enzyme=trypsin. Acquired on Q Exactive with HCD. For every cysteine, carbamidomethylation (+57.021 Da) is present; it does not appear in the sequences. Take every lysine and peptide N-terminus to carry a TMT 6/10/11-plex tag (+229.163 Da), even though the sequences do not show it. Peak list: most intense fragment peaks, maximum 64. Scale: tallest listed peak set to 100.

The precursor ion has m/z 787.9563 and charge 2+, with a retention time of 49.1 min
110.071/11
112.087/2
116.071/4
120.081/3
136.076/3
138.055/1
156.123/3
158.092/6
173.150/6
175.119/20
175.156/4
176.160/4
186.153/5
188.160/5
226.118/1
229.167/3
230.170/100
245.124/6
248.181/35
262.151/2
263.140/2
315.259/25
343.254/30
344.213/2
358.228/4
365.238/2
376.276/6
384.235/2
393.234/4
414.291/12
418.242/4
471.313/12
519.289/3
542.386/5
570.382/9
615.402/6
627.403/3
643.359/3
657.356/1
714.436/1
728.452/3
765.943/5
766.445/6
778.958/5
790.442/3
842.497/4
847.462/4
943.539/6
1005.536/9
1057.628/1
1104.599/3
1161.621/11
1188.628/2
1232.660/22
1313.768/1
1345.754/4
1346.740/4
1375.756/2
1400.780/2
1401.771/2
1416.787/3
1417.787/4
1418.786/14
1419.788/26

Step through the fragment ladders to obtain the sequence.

For precursor m/z 787.9563 and charge 2+: neutral mass 1573.898 Da.

y ladder from the C-terminus, baseline water + proton = 19.018:
y1 175.119: +156.101 = R
y2 262.151: +87.032 = S
y 418.242: +156.091 = a gap that fits R, or G + V (order open)
y 519.289: +101.047 = T
y 790.442: +271.153 = residues not identified by this step
y 847.462: +57.020 = G
y 1005.536: +158.074 = a gap that fits A + S, or G + T (order open)
y 1104.599: +99.063 = V
y 1161.621: +57.022 = G
y 1232.660: +71.039 = A
The whole peptide (MH+) lies 342.25 above the last y ion, matching L/I with the terminal +229.16

b series, read from the N-terminus, starting from a proton (1.007):
b1 343.254: +342.247 = L/I with the terminal +229.16
b2 414.291: +71.037 = A
b3 471.313: +57.022 = G
b4 570.382: +99.069 = V
b5 627.403: +57.021 = G
b6 728.452: +101.049 = T
b 842.497: +114.045 = perhaps N, or G + G
b 943.539: +101.042 = T
b 1313.768: +370.229 = residues not identified by this step
Delta mass, final b ion to full peptide (MH+ minus water): 243.13 = a gap that fits R + S (order open)

Across the two ladders, b 842.497 to the complement of y 790.442: 57.03 = G
Across the two ladders, b 943.539 to the complement of y 519.289: 113.08 = L/I

Putting the steps together: LAGVGTGGTLT<156.091>SR. This is not a full sequence. I and L are not distinguished.

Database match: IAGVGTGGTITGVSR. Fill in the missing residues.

156.091: GV, 156.090 by calculation
Whole peptide: calculated 1573.899 Da, measured 1573.898.

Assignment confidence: firm
Marked peaks:
m/z 112.09: Imm-R-NH3
m/z 158.09: y1-NH3
m/z 175.12: y1
m/z 230.17: whole tag
m/z 245.12: y2-NH3
m/z 262.15: y2
m/z 315.26: a1
m/z 343.25: b1
m/z 414.29: b2
m/z 418.24: y4
m/z 471.31: b3
m/z 519.29: y5
m/z 542.39: a4
m/z 570.38: b4
m/z 627.40: b5
m/z 728.45: b6
m/z 778.96: p-H2O^2
m/z 790.44: y8
m/z 842.50: b8
m/z 847.46: y9
m/z 943.54: b9
m/z 1005.54: y11
m/z 1104.60: y12
m/z 1161.62: y13
m/z 1232.66: y14
m/z 1313.77: b13